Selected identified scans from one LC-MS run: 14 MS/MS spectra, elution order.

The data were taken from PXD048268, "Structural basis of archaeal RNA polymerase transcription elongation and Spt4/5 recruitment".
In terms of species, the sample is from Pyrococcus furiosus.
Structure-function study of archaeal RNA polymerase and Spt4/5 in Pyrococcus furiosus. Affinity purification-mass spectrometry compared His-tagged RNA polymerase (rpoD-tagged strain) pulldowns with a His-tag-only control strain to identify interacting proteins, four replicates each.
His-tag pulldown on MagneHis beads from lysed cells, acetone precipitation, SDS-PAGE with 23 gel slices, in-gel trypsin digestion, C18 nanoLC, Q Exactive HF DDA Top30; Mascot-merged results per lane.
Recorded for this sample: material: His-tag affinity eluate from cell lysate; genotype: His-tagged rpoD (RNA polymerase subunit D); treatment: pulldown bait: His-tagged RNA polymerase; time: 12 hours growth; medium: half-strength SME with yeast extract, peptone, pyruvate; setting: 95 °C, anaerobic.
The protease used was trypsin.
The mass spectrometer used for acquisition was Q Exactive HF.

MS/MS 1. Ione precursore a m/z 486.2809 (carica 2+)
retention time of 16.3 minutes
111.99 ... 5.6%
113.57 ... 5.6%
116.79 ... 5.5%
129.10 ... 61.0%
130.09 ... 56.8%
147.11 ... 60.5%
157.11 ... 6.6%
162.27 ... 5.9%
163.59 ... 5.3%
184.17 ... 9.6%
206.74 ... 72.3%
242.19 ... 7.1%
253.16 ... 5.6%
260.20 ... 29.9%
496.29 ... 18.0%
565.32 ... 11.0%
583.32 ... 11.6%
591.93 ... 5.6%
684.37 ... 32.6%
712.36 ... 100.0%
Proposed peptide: RIPESEIK, probability 99%
Error: +2.6 ppm | Precursor neutral mass: 970.547 Da
Fragment assignments:
y1-18: 129.10
y1-17: 130.09
y1: 147.11
b2-17: 253.16
y2: 260.20
b4: 496.29
b5: 583.32
a6: 684.37
b6: 712.36

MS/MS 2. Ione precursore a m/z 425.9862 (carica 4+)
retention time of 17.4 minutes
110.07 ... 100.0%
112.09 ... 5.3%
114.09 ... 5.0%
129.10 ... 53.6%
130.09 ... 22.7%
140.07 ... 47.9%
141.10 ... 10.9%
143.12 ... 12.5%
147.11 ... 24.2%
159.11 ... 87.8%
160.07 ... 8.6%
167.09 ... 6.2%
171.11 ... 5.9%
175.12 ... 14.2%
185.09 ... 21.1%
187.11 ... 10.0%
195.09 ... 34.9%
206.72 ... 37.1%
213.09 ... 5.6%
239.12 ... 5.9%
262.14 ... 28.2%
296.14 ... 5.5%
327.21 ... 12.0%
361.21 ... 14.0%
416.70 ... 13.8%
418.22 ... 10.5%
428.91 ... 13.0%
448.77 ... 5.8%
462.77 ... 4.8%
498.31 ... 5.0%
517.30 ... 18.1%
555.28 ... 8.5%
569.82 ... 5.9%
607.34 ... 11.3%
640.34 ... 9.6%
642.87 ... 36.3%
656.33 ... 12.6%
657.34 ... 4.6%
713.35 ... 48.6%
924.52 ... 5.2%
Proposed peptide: ETSVAVRPSEKGVVDK, probability 90%
Error: +3.1 ppm | Precursor neutral mass: 1699.916 Da
Fragment assignments:
immonium R-17: 112.09
y1-18: 129.10
y1-17: 130.09
y1: 147.11
b2-18: 213.09
y2: 262.14
int. AVR: 327.21
y3: 361.21
y12^3: 428.91
y5: 517.30
y11^2: 607.34
y12^2: 642.87

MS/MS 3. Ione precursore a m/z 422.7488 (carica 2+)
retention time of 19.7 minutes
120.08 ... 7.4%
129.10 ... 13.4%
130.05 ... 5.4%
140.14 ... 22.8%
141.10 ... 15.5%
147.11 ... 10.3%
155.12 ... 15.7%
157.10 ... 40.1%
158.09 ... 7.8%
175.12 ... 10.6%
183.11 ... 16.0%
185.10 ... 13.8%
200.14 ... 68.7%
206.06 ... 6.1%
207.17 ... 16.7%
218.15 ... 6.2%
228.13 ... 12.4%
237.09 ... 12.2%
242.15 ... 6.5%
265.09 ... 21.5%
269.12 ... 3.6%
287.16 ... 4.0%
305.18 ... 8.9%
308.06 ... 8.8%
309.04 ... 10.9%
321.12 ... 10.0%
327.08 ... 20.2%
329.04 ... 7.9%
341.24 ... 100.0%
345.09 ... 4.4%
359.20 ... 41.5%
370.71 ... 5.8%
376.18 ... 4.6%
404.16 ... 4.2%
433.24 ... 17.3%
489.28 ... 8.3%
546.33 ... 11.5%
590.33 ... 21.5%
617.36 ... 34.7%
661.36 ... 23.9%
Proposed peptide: NIALGASAK, probability 99%
Error: +1.9 ppm | Precursor neutral mass: 843.483 Da
Fragment assignments:
y1-18: 129.10
y1: 147.11
a2: 200.14
y2: 218.15
b2: 228.13
int. ALG: 242.15
y3: 305.18
y5: 433.24
y6: 546.33
y7: 617.36

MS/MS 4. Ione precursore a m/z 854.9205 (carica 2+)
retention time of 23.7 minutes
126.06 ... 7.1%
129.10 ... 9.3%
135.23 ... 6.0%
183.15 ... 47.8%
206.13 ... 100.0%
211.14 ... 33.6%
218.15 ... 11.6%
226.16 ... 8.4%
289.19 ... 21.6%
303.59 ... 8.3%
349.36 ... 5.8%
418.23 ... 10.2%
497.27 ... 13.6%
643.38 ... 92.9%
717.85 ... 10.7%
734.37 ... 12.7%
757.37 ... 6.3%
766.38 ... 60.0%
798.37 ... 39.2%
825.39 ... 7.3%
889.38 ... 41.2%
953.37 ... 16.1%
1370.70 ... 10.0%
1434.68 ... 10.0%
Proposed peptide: IPPTM[Oxidation]FTM[Oxidation]DPKEAAK, probability 90%
Error: +3.1 ppm | Precursor neutral mass: 1707.826 Da
Fragment assignments:
y1-18: 129.10
a2: 183.15
b2: 211.14
y2: 218.15
int. PK: 226.16
y3: 289.19
y4: 418.23
int. PKEAA: 497.27
y6: 643.38

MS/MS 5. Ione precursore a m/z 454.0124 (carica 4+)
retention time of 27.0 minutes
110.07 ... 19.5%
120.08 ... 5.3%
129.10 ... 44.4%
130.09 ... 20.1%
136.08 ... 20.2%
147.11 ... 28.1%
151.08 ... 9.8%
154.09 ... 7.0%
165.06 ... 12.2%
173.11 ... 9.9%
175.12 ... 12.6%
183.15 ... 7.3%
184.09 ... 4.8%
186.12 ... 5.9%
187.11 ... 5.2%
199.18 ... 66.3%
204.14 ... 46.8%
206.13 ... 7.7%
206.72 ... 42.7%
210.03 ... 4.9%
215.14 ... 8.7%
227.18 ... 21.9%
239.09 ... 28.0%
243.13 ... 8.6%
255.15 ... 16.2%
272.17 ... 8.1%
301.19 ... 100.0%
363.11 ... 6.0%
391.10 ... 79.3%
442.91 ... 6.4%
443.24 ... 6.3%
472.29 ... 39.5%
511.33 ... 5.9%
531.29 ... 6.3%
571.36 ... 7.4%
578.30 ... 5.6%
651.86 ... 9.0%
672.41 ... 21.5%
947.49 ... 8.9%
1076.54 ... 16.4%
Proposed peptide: LIEAYKRGELEPLPGK, probability 90%
Error: +3.3 ppm | Precursor neutral mass: 1812.020 Da
Fragment assignments:
y1-18: 129.10
y1-17: 130.09
immonium Y: 136.08
y1: 147.11
y2-18: 186.12
y2-17: 187.11
a2: 199.18
y2: 204.14
int. IE-28: 215.14
b2: 227.18
int. IE: 243.13
y3: 301.19
y5: 511.33
b11^2: 651.86

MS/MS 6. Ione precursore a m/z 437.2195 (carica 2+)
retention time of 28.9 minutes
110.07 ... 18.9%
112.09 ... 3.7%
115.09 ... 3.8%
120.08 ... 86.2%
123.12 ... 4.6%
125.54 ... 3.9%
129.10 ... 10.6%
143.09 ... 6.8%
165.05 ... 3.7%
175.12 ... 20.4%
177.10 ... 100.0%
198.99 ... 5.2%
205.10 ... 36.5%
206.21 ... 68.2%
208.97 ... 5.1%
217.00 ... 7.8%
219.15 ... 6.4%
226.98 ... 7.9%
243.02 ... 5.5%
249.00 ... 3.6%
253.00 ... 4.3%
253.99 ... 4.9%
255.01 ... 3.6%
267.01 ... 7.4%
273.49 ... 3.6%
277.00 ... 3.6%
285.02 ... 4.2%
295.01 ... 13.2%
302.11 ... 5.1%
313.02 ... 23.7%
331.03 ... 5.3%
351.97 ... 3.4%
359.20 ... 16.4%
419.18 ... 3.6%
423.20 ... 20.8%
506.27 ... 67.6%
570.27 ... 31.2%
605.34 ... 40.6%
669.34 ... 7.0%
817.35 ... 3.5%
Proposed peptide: GFVFTM[Oxidation]R, probability 98%
Error: +3.4 ppm | Precursor neutral mass: 872.424 Da
Fragment assignments:
immonium R-17: 112.09
immonium F: 120.08
y1: 175.12
a2: 177.10
b2: 205.10
y3-64: 359.20
y3: 423.20
y4-64: 506.27
y4: 570.27
y5-64: 605.34
y5: 669.34

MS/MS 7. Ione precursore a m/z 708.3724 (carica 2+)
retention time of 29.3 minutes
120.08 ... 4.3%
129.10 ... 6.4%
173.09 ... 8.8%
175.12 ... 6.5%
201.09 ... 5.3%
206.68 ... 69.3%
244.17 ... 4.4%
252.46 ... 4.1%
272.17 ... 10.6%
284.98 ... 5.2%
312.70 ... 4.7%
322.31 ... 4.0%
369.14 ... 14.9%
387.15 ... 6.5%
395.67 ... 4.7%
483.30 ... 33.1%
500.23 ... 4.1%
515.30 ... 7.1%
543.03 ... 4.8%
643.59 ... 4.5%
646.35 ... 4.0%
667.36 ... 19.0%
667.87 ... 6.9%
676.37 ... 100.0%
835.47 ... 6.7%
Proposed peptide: EAADIVEM[Oxidation]IRPR, probability 90%
Error: +4.5 ppm | Precursor neutral mass: 1414.730 Da
Fragment assignments:
a2: 173.09
y1: 175.12
b2: 201.09
y2: 272.17
b4-18: 369.14
b4: 387.15
y8-64^2: 483.30
b5: 500.23
y8^2: 515.30
p-64^2: 676.37

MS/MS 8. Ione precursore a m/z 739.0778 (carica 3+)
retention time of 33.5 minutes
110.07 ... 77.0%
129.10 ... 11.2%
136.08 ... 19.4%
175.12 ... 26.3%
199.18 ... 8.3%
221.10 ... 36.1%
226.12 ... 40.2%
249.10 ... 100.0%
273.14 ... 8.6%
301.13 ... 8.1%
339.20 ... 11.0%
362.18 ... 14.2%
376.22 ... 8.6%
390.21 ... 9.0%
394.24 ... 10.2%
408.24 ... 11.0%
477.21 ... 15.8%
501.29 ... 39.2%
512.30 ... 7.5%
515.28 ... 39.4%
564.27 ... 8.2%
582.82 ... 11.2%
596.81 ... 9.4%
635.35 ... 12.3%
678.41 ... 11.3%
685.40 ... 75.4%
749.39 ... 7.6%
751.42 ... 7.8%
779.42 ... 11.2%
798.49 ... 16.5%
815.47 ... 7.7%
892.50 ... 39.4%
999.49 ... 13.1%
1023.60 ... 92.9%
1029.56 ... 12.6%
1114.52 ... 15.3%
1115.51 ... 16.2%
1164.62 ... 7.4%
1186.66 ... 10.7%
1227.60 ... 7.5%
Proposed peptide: VDTRGHLLHYPQIPLVNSR, probability 90%
Error: +4.2 ppm | Precursor neutral mass: 2214.212 Da
Fragment assignments:
immonium H: 110.07
immonium Y: 136.08
y1: 175.12
int. PQ: 226.12
int. HY-28: 273.14
int. HY: 301.13
int. PQI: 339.20
b7^2: 390.21
y9^2: 512.30
b9^2: 515.28
b10^2: 596.81
y6: 685.40
a7: 751.42
b7: 779.42
y7: 798.49
b8: 892.50
y9: 1023.60
b9: 1029.56
y10: 1186.66

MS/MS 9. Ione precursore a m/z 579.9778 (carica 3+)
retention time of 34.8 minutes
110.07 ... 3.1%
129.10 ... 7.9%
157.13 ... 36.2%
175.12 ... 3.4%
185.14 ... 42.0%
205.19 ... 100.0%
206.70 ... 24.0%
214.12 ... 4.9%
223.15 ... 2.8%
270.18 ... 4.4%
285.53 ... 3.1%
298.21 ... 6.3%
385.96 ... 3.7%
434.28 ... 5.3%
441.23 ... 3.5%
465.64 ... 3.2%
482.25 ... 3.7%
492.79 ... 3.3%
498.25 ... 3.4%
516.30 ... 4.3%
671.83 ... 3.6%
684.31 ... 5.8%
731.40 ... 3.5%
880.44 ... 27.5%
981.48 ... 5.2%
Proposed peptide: AIIVGVGM[Oxidation]TPVGEHWR, probability 90%
Error: +4.8 ppm | Precursor neutral mass: 1736.912 Da
Fragment assignments:
immonium H: 110.07
a2: 157.13
y1: 175.12
b3: 298.21
y8-18^2: 482.25
y3: 498.25
y5: 684.31
y7: 880.44
y8: 981.48

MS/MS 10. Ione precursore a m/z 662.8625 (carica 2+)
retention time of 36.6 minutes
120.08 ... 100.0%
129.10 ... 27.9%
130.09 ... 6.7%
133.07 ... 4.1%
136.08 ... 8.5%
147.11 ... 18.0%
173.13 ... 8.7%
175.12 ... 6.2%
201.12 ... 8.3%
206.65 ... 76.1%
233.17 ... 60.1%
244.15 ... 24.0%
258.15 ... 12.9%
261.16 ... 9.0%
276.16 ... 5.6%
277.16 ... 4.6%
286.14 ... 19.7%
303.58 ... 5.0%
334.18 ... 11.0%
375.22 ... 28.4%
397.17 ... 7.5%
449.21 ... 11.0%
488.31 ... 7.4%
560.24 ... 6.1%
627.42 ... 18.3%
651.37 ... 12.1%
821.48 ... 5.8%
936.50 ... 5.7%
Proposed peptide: IFQDGIYIVEK, probability 99%
Error: +2.3 ppm | Precursor neutral mass: 1323.710 Da
Fragment assignments:
immonium F: 120.08
y1-18: 129.10
y1-17: 130.09
immonium Y: 136.08
y1: 147.11
a2: 233.17
y2-18: 258.15
b2: 261.16
y2: 276.16
int. IY: 277.16
int. DGI: 286.14
int. GIY: 334.18
y3: 375.22
int. DGIY: 449.21
y4: 488.31
y5: 651.37
y7: 821.48
y8: 936.50

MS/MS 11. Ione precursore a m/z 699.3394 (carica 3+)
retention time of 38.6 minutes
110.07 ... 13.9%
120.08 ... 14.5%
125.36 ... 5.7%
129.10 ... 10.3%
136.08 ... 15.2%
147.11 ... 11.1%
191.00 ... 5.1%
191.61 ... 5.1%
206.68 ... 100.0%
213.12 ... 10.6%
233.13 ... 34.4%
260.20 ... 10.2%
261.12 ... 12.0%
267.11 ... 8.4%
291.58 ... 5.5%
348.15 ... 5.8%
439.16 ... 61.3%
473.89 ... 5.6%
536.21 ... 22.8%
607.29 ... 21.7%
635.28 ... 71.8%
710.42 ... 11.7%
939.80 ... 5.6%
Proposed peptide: HEGDPVPYSQEFYSTVLK, probability 90%
Error: +3.1 ppm | Precursor neutral mass: 2094.996 Da
Fragment assignments:
immonium H: 110.07
immonium F: 120.08
y1-18: 129.10
immonium Y: 136.08
y1: 147.11
int. PY-28: 233.13
y2: 260.20
int. PY: 261.12
b2: 267.11
b4: 439.16
b5: 536.21
a6: 607.29
b6: 635.28
y6: 710.42

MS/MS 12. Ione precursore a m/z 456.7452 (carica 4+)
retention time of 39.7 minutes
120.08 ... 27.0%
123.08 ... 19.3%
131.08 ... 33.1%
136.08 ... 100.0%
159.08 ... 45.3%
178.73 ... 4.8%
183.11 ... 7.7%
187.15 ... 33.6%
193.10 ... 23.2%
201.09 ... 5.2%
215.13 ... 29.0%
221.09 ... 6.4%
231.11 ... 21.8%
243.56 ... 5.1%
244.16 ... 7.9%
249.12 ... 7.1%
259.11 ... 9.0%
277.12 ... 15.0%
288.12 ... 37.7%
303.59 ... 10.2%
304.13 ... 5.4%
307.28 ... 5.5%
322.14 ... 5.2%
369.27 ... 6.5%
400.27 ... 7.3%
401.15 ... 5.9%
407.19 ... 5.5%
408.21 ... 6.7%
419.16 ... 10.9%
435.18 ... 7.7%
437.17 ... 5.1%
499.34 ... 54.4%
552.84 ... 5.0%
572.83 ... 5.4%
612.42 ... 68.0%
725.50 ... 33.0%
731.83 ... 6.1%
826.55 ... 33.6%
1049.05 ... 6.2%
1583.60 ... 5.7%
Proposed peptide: SAEFEVDGYTLIVRPK, probability 99%
Error: +2.8 ppm | Precursor neutral mass: 1822.952 Da
Fragment assignments:
immonium F: 120.08
a2: 131.08
immonium Y: 136.08
b2: 159.08
int. GY-28: 193.10
int. AE: 201.09
int. GY: 221.09
y2: 244.16
int. EF-28: 249.12
int. EF: 277.12
b3: 288.12
int. GYT: 322.14
y3: 400.27
a4: 407.19
b4: 435.18
int. DGYT: 437.17
y4: 499.34
y5: 612.42
y6: 725.50
y7: 826.55

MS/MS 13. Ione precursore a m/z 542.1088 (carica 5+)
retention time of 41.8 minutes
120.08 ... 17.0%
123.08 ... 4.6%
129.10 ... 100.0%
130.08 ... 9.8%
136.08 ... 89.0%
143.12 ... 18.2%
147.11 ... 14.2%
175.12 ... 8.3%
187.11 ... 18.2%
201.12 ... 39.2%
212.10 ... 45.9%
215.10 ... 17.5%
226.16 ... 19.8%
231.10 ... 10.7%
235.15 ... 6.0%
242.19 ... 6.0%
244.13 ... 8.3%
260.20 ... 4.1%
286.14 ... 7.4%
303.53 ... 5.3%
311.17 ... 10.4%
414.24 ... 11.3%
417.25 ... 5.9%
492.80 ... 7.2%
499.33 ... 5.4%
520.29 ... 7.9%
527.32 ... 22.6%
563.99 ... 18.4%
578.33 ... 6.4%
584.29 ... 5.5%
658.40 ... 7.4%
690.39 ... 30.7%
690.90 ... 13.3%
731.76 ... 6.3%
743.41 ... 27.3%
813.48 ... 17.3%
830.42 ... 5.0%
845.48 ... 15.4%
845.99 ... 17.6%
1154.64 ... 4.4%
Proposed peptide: KDGILYVDIPNVPKPVKFVYVM[Oxidation]R, probability 90%
Error: +3.6 ppm | Precursor neutral mass: 2705.508 Da
Fragment assignments:
immonium F: 120.08
immonium Y: 136.08
y1: 175.12
b2: 244.13
int. DGI: 286.14
int. PNV: 311.17
b4: 414.24
a5: 499.33
y4-64: 520.29
b5: 527.32
y14^3: 563.99
y4: 584.29
b6: 690.39
y14-64^2: 813.48
y6: 830.42
y14^2: 845.48
y14^2+i: 845.99
y9: 1154.64

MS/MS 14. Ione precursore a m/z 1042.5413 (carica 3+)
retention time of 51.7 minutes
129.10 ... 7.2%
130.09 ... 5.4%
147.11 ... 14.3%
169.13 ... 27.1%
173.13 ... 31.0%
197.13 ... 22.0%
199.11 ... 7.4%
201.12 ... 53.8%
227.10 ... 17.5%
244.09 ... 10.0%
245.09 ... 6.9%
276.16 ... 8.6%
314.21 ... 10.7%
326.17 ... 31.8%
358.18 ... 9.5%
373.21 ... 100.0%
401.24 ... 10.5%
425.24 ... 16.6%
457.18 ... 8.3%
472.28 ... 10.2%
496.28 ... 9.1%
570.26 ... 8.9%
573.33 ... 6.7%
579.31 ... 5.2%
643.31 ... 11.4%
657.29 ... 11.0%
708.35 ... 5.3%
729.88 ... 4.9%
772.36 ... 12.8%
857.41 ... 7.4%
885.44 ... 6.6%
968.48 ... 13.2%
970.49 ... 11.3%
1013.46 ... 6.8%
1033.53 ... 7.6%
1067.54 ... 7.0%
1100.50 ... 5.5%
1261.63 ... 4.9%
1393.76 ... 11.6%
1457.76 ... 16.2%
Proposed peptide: TVISPDPM[Oxidation]ISINEVGVPVEVAM[Oxidation]ELTVPEK, probability 90%
Error: +3.1 ppm | Precursor neutral mass: 3124.602 Da
Fragment assignments:
y1-18: 129.10
y1-17: 130.09
y1: 147.11
int. VP-28: 169.13
a2: 173.13
int. VP: 197.13
int. PE-28: 199.11
b2: 201.12
int. PE: 227.10
int. NE: 244.09
int. PM[Oxidation]: 245.09
y2: 276.16
b3: 314.21
int. PVE: 326.17
int. PM[Oxidation]I: 358.18
y3: 373.21
b4: 401.24
int. VPVE: 425.24
int. PDPM[Oxidation]: 457.18
y4: 472.28
int. PVEVA: 496.28
int. PDPM[Oxidation]I: 570.26
y5: 573.33
int. PVEVAM[Oxidation]: 643.31
int. PDPM[Oxidation]IS: 657.29
b8: 857.41
b9: 970.49
y9: 1033.53
y11: 1261.63
y13-64: 1393.76
y13: 1457.76